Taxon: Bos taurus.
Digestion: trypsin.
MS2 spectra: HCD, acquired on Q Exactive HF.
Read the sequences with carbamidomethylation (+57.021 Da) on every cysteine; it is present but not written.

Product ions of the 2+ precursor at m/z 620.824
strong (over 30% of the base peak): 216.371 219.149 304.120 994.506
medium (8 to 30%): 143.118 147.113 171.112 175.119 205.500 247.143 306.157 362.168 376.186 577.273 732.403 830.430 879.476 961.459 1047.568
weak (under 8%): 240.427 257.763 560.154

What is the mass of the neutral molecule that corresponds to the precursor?
Subtract 1.00728 from the m/z and multiply the result by 2: 1239.633 Da.

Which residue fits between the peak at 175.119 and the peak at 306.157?
Measured gap 131.038 versus residue mass 131.040: a match to methionine (M).

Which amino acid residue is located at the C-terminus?
The residue is arginine (R).

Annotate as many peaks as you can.
mz,ion
175.119,y1 +R
306.157,y2 +M
732.403,y6
879.476,y7 +F
994.506,y8 +D
247.143,b2 +FV
362.168,b3 +D
219.149,a2
376.186,internal-DFL

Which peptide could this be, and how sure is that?
* FVDFLAIEMR (99%)

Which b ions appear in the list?
b2 and b3.

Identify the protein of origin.
Laminin subunit alpha-2 (LAMA2, F1MMT2), residues 2195 to 2204.

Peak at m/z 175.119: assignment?
The peak at m/z 175.119 belongs to y1, i.e. the last residue (R), charge 1+.